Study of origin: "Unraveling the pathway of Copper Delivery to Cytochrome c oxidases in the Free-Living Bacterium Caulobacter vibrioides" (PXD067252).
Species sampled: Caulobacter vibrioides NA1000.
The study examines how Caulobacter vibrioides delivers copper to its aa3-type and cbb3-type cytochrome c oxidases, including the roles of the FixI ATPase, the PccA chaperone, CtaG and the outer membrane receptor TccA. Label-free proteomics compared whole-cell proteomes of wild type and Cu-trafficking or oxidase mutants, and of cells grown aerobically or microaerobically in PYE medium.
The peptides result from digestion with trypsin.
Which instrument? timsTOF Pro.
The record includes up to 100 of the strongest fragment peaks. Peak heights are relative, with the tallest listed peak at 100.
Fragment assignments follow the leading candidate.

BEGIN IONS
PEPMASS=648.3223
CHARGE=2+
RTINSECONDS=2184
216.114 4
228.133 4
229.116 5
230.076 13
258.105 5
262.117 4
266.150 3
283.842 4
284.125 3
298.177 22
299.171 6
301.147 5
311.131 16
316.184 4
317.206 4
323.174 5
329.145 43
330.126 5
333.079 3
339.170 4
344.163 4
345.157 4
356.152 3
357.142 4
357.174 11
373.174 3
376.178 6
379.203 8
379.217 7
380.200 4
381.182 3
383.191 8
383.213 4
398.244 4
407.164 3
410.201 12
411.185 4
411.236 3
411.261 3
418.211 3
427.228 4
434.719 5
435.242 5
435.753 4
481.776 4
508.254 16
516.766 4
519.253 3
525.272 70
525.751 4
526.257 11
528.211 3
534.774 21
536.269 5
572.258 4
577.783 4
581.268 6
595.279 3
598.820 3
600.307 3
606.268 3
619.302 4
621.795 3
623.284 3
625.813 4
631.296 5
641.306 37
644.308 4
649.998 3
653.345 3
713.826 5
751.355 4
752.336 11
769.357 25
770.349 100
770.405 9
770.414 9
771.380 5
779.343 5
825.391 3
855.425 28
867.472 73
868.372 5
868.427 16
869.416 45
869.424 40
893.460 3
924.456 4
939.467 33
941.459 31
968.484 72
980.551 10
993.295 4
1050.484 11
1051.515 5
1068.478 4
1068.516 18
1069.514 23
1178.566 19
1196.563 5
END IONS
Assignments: 228.133 [b2+], 299.171 [internal AVQ], 329.145 [internal QQ(deam)A], 339.170 [b3-H2O+], 357.174 [b3+], 376.178 [y6-H2O++], 379.203 [y3+], 410.201 [b4-H2O+], 411.185 [b4-NH3+], 434.719 [y7++], 525.751 [y9-H2O++], 623.284 [y5-H2O+], 641.306 [y5+], 751.355 [y6-H2O+], 752.336 [y6-NH3+], 769.357 [y6+], 868.427 [y7+], 939.467 [y8+], 1050.484 [y9-H2O+], 1068.516 [y9+], 1069.514 [y9+ isotope], 1178.566 [y10-H2O+], 1196.563 [y10+]
Interpretation: VQQ(deam)AVQDFFGR
Certainty: 80%
Runners-up: VQ(deam)QAVQDFFGR, 20%
The doubt is over which residue is modified.
Taxon: Caulobacter vibrioides